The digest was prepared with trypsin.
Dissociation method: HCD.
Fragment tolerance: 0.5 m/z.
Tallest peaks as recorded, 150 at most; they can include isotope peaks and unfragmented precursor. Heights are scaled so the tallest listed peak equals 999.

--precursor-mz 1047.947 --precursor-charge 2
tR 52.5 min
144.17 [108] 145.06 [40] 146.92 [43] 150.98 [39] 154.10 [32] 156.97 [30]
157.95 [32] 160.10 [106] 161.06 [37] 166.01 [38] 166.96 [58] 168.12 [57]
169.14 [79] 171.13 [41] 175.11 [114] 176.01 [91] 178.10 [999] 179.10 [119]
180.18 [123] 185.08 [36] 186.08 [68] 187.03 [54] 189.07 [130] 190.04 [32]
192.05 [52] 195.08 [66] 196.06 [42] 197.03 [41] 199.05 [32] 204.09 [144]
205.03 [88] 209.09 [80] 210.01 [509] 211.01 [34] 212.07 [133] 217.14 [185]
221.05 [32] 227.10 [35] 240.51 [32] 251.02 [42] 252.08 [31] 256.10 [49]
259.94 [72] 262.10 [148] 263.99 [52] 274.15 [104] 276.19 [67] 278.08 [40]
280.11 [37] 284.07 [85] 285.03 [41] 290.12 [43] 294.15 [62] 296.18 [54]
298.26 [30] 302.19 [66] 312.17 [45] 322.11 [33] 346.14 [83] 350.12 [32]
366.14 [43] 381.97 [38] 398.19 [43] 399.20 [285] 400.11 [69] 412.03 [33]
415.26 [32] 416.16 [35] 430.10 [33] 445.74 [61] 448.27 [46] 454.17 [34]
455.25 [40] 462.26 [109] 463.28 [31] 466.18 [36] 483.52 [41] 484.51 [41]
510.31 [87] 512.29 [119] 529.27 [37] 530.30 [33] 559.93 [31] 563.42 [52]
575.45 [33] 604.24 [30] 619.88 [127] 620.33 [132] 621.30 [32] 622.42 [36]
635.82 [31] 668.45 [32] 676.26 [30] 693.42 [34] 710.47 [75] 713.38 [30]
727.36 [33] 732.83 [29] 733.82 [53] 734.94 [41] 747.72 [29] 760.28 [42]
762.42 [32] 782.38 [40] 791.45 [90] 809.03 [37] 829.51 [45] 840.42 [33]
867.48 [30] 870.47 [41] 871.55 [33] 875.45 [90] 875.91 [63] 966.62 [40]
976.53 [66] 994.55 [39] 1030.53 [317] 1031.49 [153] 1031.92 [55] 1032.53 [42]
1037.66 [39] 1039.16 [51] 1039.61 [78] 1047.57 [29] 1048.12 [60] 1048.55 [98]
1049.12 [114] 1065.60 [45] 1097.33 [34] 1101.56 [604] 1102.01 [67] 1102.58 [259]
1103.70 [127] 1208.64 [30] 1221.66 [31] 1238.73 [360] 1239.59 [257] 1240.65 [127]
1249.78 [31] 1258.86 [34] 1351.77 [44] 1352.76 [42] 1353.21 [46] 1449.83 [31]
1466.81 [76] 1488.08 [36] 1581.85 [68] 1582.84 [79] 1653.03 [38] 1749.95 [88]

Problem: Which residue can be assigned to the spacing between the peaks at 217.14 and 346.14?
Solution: The gap comes to 129.00. The residue that fits is glutamate (E), residue mass 129.04.

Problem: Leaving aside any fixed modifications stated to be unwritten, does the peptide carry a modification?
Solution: Yes; carbamidomethylation on C11 and carbamidomethylation on C12.

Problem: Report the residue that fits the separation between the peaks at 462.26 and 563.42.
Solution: Observed difference: 101.16. Matching residue: threonine (T). Residue mass: 101.05.

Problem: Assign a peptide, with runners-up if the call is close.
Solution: SEEPADDLHAC(+57.02)C(+57.02)FTSVTR
Match confidence: almost certain
Not ruled out: none in contention

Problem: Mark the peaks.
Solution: 175.11 y_1, 189.07 a_2, 199.05 b_2-H2O, 217.14 b_2, 276.19 y_2, 346.14 b_3, 415.26 a_4, 462.26 y_4, 463.28 y_4 isotope, 563.42 y_5, 619.88 y_10++, 710.47 y_6, 791.45 y_13++, 829.51 a_8, 870.47 y_7, 875.45 y_15++, 976.53 b_9-H2O, 994.55 b_9, 1030.53 y_8, 1031.49 y_8 isotope, 1065.60 b_10, 1101.56 y_9, 1238.73 y_10, 1239.59 y_10 isotope, 1351.77 y_11, 1352.76 y_11 isotope, 1749.95 y_15

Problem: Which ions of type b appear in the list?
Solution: b2, b3, b9 and b10.

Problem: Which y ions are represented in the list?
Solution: y1, y2, y4, y5, y6, y7, y8, y9, y10, y11, y13 and y15.

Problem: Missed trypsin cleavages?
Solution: Count: 0.

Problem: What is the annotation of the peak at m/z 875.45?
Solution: That peak, m/z 875.45, is y_15++: the last 15 residues (PADDLHACCFTSVTR), charge 2+.